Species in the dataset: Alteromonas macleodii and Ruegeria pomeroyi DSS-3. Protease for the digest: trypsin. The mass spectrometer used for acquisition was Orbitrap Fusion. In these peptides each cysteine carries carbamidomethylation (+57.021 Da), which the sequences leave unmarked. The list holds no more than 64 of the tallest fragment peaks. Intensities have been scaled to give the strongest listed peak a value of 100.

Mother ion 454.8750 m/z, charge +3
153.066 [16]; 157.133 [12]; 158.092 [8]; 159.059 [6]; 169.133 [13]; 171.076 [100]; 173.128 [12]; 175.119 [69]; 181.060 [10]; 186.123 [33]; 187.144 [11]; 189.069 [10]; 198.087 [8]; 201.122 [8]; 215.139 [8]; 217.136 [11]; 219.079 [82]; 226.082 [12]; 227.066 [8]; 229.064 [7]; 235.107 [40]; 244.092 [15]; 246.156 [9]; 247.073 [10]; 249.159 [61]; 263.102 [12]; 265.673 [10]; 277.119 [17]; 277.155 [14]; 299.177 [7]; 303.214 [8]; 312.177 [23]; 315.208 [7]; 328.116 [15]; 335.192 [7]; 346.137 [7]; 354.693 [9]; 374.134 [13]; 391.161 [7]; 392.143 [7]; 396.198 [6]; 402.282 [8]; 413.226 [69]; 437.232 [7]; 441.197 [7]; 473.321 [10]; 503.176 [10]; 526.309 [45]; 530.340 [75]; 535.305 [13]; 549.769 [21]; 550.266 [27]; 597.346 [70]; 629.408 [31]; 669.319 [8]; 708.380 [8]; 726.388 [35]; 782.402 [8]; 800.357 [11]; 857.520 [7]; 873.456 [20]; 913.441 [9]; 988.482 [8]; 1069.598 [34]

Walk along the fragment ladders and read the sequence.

The precursor is at m/z 454.8750, its charge is 3+, and its neutral mass is 1361.603 Da.

Series: y; read from: C-terminus; start: water plus a proton (19.018):
y1 175.119: +156.101 = R
y2 312.177: +137.058 = H
y3 413.226: +101.049 = T
y4 526.309: +113.083 = L/I
y5 597.346: +71.037 = A
y6 726.388: +129.042 = E
y7 873.456: +147.068 = F
y8 988.482: +115.026 = D
Gap from the last y ion to MH+: 374.13 = a stretch that the mass alone does not identify

Putting the steps together: [374.13 Da]DFEALTHR. This is not a full sequence. Leu and Ile weigh the same, so both are written L.

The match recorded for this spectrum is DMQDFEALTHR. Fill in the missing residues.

374.13 = DMQ (calculated 374.126)
Total: 1361.603 Da calculated, 1361.603 Da from the precursor.

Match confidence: near certain
Marked peaks:
  175.119 y1 +R
  312.177 y2 +H
  413.226 y3 +T
  526.309 y4 +L
  597.346 y5 +A
  299.177 y5 2+
  726.388 y6 +E
  873.456 y7 +F
  437.232 y7 2+
  988.482 y8 +D
  247.073 b2 +DM
  158.092 y1-NH3
  396.198 y3-NH3
  708.380 y6-H2O
  354.693 y6-H2O 2+
  549.769 y9-H2O 2+
  550.266 y9-NH3 2+
  229.064 b2-H2O
  219.079 a2
  187.144 internal LT-CO
  215.139 internal LT
  235.107 internal DF-CO
  244.092 internal QD
  263.102 internal DF
  277.119 internal FE
  374.134 internal DFE-H2O
  391.161 internal QDF
  392.143 internal DFE
Probably co-isolated: YLMGVGKPDDIVGAVKR (4+, m/z 455.25): b2 277.155, y2 303.214, y3 402.282, y4 473.321, y5 530.340, y6 629.408, y8 857.520, y10 1069.598